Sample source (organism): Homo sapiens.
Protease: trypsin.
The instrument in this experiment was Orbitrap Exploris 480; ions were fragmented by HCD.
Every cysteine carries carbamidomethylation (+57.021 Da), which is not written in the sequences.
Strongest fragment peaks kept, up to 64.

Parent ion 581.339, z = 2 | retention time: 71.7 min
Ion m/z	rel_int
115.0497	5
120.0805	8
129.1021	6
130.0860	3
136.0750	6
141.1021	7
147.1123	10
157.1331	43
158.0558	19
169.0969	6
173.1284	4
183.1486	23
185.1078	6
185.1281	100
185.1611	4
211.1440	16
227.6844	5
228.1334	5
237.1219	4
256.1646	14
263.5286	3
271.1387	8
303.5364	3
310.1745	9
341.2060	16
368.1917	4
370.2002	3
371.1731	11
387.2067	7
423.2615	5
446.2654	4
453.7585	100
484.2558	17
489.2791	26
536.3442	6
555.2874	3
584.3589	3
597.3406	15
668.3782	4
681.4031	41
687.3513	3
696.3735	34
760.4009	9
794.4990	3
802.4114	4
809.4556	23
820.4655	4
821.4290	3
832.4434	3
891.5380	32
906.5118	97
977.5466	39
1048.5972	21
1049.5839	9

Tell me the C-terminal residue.
That is lysine (K).

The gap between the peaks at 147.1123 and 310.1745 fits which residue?
Difference 163.0622, in line with tyrosine (Y) (residue mass 163.0633).

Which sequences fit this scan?
LAAPICLLYK (very strong, 99%)

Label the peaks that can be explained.
y1-H2O	129.1021
y1-NH3	130.0860
Y immonium	136.0750
int(AP-CO)	141.1021
y1	147.1123
a2	157.1331
int(AP)	169.0969
int(PI-CO)	183.1486
b2	185.1281
int(PI)	211.1440
b3	256.1646
y2	310.1745
int(PIC)	371.1731
int(ICL)	387.2067
y3	423.2615
y7(2+)	453.7585
int(PICL)	484.2558
y8(2+)	489.2791
y4	536.3442
int(PICLL)	597.3406
y5	696.3735
int(PICLLY)	760.4009
y6	809.4556
y7	906.5118
y8	977.5466
y9	1048.5972

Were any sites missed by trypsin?
Zero.

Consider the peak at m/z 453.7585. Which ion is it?
m/z 453.7585 is labelled y7(2+), which refers to the last 7 residues (PICLLYK), charge 2+.

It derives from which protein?
Polyunsaturated fatty acid 5-lipoxygenase (ALOX5, P09917), residues 306 to 315.